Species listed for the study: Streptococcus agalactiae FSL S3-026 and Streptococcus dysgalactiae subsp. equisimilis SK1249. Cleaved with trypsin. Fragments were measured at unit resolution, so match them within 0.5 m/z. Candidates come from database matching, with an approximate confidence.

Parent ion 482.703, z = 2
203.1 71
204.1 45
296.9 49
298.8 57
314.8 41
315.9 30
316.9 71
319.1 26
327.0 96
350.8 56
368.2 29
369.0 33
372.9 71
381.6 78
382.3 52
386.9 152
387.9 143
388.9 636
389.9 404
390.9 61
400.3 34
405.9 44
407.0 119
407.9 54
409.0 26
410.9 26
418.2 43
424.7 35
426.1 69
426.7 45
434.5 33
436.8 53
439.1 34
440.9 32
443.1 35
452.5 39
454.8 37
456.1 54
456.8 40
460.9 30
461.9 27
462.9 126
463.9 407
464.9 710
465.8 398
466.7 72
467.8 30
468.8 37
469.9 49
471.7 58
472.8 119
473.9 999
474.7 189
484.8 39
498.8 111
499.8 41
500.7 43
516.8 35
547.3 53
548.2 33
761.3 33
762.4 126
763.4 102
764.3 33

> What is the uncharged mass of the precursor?
Mass (neutral) 963.391 Da, computed as (m/z − 1.00728) × 2.

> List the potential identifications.
* SDSQNNDGK (confidence 95%)

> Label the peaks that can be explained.
y3+ = 319.1, y5+ = 547.3, y7+ = 762.4, b2+ = 203.1, b4+ = 418.2, b7+ = 761.3, precursor-H2O++ = 473.9

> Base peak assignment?
The peak at m/z 473.9 is the ion precursor-H2O++, which here means the whole peptide after loss of water.